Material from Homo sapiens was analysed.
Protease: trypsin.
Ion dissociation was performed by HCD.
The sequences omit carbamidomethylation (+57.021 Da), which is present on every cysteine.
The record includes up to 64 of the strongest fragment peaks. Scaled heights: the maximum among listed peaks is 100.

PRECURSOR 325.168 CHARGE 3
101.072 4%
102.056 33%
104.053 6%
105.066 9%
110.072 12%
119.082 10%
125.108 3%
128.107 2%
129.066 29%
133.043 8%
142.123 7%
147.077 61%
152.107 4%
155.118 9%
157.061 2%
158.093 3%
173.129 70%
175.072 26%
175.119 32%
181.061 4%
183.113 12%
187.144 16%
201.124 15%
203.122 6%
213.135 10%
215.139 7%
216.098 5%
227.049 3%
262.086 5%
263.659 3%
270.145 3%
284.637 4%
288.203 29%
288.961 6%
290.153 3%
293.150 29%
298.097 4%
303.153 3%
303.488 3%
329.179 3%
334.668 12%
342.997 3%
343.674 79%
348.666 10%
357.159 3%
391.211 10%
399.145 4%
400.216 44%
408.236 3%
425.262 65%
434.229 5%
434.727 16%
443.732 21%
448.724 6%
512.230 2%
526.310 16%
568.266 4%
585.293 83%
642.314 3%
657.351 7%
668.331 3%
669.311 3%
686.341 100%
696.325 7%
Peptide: SSLTCHLR 99%
Mods: only the fixed ones
Explained intensity: 79%
Backbone bonds with an ion: 7 of 7
Taxon: Homo sapiens
Neutral mass: 972.482 Da
Peaks accounted for:
mz,ion
110.072,immonium H
133.043,immonium C(cam)
147.077,a2
157.061,b2-H2O
158.093,y1-NH3
173.129,int(SL-CO)
175.072,b2
175.119,y1
183.113,int(SL-H2O)
187.144,int(LT-CO)
201.124,int(SL)
213.135,y3²⁺
215.139,int(LT)
262.086,int(TC)
270.145,b3-H2O
284.637,y4-NH3²⁺
288.203,y2
293.150,y4²⁺
298.097,int(CH)
334.668,y5-H2O²⁺
343.674,y5²⁺
391.211,y6-H2O²⁺
399.145,int(TCH)
400.216,y6²⁺
408.236,y3-NH3
425.262,y3
434.727,y7-H2O²⁺
443.732,y7²⁺
512.230,int(LTCH)
568.266,y4-NH3
585.293,y4
668.331,y5-H2O
669.311,y5-NH3
686.341,y5